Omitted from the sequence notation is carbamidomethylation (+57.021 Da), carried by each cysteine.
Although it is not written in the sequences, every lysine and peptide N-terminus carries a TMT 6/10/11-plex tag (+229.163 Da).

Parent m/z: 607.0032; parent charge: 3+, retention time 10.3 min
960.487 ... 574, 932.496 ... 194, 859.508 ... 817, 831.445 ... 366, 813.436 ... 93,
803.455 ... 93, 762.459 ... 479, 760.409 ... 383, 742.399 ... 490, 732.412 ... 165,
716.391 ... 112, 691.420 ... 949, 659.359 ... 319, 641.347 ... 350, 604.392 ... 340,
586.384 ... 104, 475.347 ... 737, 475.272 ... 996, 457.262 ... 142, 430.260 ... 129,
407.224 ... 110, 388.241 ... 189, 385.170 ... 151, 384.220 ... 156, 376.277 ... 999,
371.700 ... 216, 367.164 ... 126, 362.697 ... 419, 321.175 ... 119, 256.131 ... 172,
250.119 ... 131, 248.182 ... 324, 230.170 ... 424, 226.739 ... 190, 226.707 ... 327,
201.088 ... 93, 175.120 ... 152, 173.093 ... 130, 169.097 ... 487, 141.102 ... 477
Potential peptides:
#1 SASPSTAEPASEVK, probability 0.90
Molecular formula: C72[13C]8H133N17[15N]2O28 | Precursor error: +5.6 ppm | Bonds covered: 11 of 13 | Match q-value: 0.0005 | Protein: Putative elongation factor TypA-like SVR3, chloroplastic (SVR3, F4K410) | Residues: 59-72 | Species: Arabidopsis thaliana | Observed mass: 1817.988 Da | Cleavage: one end was not made by the enzyme | Stretches of unproven order: S1-A2, P4-S5
Peaks accounted for: 141.10: internal-PA-CO, 169.10: internal-PA, 173.09: internal-TA, 201.09: internal-AE, 230.17: intact tag, 256.13: internal-ASP, 376.28: y1+, 385.17: internal-EPAS, 388.24: b2+, 430.26: y6++, 457.26: b3-H2O+, 475.27: b3+, 475.35: y2+, 586.38: y3-H2O+, 604.39: y3+, 641.35: b5-H2O+, 659.36: b5+, 691.42: y4+, 716.39: y12++, 732.41: a6+, 742.40: b6-H2O+, 760.41: b6+, 762.46: y5+, 803.46: a7+, 813.44: b7-H2O+, 831.45: b7+, 859.51: y6+, 932.50: a8+, 960.49: b8+

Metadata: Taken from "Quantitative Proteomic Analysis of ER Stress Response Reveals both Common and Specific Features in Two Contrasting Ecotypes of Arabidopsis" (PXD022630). The sample material stems from Arabidopsis thaliana. Sample details: material: whole seedlings. Digest: trypsin. Acquisition details: instrument Q Exactive, fragmentation HCD.